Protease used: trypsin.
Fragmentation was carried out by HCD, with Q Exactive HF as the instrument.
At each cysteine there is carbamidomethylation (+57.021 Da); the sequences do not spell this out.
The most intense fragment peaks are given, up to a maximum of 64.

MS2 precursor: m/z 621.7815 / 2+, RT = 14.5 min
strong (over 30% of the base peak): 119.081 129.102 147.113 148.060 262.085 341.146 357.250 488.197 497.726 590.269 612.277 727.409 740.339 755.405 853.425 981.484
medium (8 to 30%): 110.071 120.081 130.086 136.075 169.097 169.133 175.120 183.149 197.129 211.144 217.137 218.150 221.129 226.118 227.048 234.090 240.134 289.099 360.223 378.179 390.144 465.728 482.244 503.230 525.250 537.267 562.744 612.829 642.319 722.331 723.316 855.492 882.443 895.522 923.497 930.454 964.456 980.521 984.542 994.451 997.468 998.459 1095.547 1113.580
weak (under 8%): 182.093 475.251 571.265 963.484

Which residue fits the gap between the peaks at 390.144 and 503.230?
They sit 113.086 apart, and that matches leucine or isoleucine (L/I) (residue mass 113.084).

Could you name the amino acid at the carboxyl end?
K, lysine.

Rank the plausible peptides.
TCQIQSFCAK
Certainty: 0.99

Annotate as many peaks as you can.
120.081 is Imm-F | 129.102 is y1-H2O | 130.086 is y1-NH3 | 147.113 is y1 | 218.150 is y2 | 234.090 is a2 | 262.085 is b2 | 378.179 is y3 | 390.144 is b3 | 482.244 is y8-H2O^2 | 503.230 is b4 | 525.250 is y4 | 562.744 is y9-NH3^2 | 571.265 is y9^2 | 612.277 is y5 | 722.331 is y6-H2O | 723.316 is y6-NH3 | 740.339 is y6 | 853.425 is y7 | 964.456 is y8-NH3 | 981.484 is y8

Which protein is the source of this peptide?
EGF-like domain-containing protein (SMAX5B_014046, A0A2U9BGW7), residues 1234 to 1243.

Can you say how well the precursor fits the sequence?
Against the calculated m/z of 621.7839, the error is -3.9 ppm.

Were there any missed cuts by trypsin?
None present.

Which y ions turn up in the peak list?
y1, y2, y3, y4, y5, y6, y7, y8 and y9.